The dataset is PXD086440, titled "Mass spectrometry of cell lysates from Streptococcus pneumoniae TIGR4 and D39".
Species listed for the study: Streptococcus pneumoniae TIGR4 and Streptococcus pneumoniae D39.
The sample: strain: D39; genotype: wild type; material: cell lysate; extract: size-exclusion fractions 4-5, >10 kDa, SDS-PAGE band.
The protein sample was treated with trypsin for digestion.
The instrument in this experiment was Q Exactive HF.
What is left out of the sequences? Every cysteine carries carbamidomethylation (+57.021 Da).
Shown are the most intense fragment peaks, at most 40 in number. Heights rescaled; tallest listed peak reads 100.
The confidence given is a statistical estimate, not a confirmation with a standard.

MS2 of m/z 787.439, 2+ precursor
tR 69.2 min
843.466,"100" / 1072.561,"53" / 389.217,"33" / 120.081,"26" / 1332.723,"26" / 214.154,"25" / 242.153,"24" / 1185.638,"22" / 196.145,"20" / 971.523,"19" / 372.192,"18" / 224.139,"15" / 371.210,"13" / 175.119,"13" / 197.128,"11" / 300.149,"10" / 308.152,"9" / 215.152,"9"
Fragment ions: imm(F) = 120.08 | y1 = 175.12 | a2 = 214.15 | b2-H2O = 224.14 | b2 = 242.15 | b3-H2O = 371.21 | b3-NH3 = 372.19 | b3 = 389.22 | y8 = 843.47 | y9 = 971.52 | y12 = 1332.72
Possible peptides:
1. QLFITQPSLSNAVR | very likely, 90%
Elemental formula: C70H116N20O21
Monoisotopic mass: 1572.8624 Da
Matched intensity: 70%
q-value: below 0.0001
From protein: Transcriptional regulator, putative (SPD_0588, A0A0H2ZQ29)
Location: 44-57
Precursor neutral mass: 1572.863 Da